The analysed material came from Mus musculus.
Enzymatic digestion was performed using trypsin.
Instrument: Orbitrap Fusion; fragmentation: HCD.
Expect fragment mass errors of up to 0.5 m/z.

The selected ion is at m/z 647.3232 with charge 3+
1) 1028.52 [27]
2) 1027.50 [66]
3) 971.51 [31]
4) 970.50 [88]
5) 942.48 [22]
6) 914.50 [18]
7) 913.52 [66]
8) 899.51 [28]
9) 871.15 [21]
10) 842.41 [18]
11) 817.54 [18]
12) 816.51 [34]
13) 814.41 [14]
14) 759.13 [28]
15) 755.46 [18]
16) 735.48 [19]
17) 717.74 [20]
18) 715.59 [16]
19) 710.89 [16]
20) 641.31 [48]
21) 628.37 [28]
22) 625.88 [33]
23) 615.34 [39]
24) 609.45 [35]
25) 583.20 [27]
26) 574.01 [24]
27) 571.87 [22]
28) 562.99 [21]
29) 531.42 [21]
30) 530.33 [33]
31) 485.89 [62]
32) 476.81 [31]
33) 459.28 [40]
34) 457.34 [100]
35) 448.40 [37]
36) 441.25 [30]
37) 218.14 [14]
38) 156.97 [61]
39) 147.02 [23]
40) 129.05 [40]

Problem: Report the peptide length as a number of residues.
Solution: The peptide is 22 residues long.

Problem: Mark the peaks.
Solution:
147.02 y1 +K
218.14 y2 +A
459.28 y5 +GPS
530.33 y6 +A
816.51 y9 +GTQ
913.52 y10 +P
457.34 y10 2+
871.15 y20 2+
755.46 b8
899.51 b10 +SG
1027.50 b12 +AG
562.99 b13 2+ +P
441.25 y5-H2O
814.41 a9
129.05 y1-H2O or b3 2+
476.81 b11-H2O 2+ or y11-H2O 2+
485.89 y11 2+ or b11 2+
842.41 b9 or y19 2+
970.50 y11 or b11
817.54 y9 13C
914.50 y10 13C
1028.52 b12 13C

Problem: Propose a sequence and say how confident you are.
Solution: AQGRGEVGSGAGPGTQAGPSAK (99%)

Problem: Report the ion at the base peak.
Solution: For m/z 457.34, the assignment is y10 2+: the last 10 residues (PGTQAGPSAK), charge 2+.

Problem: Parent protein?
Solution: Ubiquitin carboxyl-terminal hydrolase 19 (Usp19, Q3UJD6), residues 185 to 206.